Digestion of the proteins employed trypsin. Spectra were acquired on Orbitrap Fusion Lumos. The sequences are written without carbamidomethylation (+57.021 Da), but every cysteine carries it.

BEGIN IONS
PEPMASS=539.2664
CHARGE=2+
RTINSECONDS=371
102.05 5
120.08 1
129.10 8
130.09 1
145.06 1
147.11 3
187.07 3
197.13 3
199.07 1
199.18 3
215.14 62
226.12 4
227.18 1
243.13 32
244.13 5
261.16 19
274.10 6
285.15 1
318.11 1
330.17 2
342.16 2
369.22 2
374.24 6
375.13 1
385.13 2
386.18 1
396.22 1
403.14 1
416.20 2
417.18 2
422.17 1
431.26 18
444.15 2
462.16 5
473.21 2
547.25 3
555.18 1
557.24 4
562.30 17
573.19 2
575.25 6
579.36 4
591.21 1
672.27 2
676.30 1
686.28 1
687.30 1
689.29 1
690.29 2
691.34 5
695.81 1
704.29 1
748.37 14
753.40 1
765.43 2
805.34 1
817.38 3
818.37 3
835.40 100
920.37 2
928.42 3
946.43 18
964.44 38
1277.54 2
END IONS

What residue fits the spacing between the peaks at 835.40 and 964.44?
The spacing comes out at 129.04. That corresponds to glutamate (E), residue mass 129.04.

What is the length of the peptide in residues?
Number of residues: 10.

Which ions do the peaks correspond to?
147.11 is y1 +K, 261.16 is y2 +N, 374.24 is y3 +L, 431.26 is y4 +G, 562.30 is y5 +M, 691.34 is y6 +E, 748.37 is y7 +G, 835.40 is y8 +S, 964.44 is y9 +E, 243.13 is b2 +IE, 330.17 is b3 +S, 704.29 is b7, 817.38 is b8 +L, 129.10 is y1-H2O, 130.09 is y1-NH3, 244.13 is y2-NH3, 818.37 is y8-NH3, 946.43 is y9-H2O, 686.28 is b7-H2O, 215.14 is a2, 676.30 is a7, 145.06 is internal SG, 187.07 is internal GE, 274.10 is internal ESG, 285.15 is internal GLN, 318.11 is internal GEM, 403.14 is internal ESGE, 416.20 is internal MGLN, 102.05 is immonium E

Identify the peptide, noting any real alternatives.
IESGEMGLNK [0.99]

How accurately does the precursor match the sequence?
Calculation gives m/z 539.2659, hence an error of +1.0 ppm.

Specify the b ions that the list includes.
b2, b3, b7 and b8.

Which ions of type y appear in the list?
y1, y2, y3, y4, y5, y6, y7, y8 and y9.

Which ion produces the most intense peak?
m/z 835.40 is labelled y8, which refers to the last 8 residues (SGEMGLNK), charge 1+.